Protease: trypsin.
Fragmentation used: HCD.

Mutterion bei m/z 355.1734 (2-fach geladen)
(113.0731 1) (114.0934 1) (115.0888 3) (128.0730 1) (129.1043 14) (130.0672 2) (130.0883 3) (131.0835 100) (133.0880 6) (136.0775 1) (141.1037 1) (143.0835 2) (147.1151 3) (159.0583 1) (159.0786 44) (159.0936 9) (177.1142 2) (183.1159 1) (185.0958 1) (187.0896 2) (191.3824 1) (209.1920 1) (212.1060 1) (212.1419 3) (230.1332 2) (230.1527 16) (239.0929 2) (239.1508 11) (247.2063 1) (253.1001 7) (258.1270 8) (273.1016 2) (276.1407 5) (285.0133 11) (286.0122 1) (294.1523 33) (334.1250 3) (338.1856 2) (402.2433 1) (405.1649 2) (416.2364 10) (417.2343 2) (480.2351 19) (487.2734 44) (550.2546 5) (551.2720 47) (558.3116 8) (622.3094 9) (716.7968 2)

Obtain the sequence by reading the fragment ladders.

With m/z 355.1734 and charge 2+, the precursor has a neutral mass of 708.332 Da.

Stepping through the y ions from the C-terminus, beginning from water plus a proton (19.018):
y1 147.1151: +128.0973 = K
y2 294.1523: +147.0372 = M(+15.99)
y3 480.2351: +186.0828 = W
y4 551.2720: +71.0369 = A
y5 622.3094: +71.0374 = A
Gap between the last y ion and the whole peptide (MH+): 87.03 = S

For the matched peptide, SAAWM(ox)K, the calculated mass is 708.326 Da.

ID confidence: very strong
Assignments: 115.0888 internal AA-CO, 129.1043 y1-H2O, 130.0883 y1-NH3, 131.0835 a2, 143.0835 internal AA, 147.1151 y1, 159.0786 b2, 159.0936 imm W, 212.1060 b3-H2O, 230.1332 internal AW-CO, 230.1527 y2-CH4SO, 258.1270 internal AW, 276.1407 y4^2, 294.1523 y2, 334.1250 internal WM(ox), 405.1649 internal AWM(ox), 416.2364 y3-CH4SO, 480.2351 y3, 487.2734 y4-CH4SO, 551.2720 y4, 558.3116 y5-CH4SO, 622.3094 y5